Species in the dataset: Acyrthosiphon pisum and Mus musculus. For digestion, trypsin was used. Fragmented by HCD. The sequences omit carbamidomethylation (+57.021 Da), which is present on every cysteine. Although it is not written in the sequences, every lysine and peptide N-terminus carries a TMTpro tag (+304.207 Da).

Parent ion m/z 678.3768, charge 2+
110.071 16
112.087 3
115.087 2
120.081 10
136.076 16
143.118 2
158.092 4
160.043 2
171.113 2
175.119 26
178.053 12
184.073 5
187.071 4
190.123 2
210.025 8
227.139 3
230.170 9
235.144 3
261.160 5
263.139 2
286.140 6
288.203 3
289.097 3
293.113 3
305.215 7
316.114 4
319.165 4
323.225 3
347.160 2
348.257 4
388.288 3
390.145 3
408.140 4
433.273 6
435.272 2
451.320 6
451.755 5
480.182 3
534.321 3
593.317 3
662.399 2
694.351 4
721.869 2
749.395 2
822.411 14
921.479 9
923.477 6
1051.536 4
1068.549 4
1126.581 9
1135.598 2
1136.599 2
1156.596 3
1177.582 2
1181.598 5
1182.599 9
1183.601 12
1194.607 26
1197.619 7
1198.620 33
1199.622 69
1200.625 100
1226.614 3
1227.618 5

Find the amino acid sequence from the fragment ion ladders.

The precursor ion (m/z 678.3768, charge 2+) has a neutral mass of 1354.739 Da.

The y ions, taken from the C-terminus, build up from water plus a proton (19.018):
y1 175.119: +156.101 = R
y2 288.203: +113.084 = L/I
y3 435.272: +147.069 = F
y5 662.399: +227.127 = a gap that could be A + R, or L/I + N, or Q + V
y7 923.477: +261.078 = a gap that could be C(+57.02) + T, or M(+15.99) + N
Step from the last y ion to MH+: 432.27 = Q with the terminal +304.21

b ions: N-terminus first, starting mass one proton (1.007):
b1 433.273: +432.266 = Q with the terminal +304.21
b2 534.321: +101.048 = T
b3 694.351: +160.030 = C(+57.02)
b4 822.411: +128.060 = Q
b5 921.479: +99.068 = V
b6 1068.549: +147.070 = F
Between the last b ion and the whole peptide (MH+ - H2O): 269.19 = a gap that could be L/I + R

matched_peptide = QTCQVFLR; calculated_mass = 1354.735 Da. The ladders do not distinguish L from I.

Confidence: almost certain, 99%
Peak assignments:
y1: 175.119
b4: 822.411
imm F: 120.081
b5: 921.479
cleaved tag: 305.215
b1: 433.273
y7: 923.477
b3: 694.351
y1-NH3: 158.092
b6: 1068.549
y2: 288.203
b2: 534.321
imm R-NH3: 112.087
y5: 662.399
y3: 435.272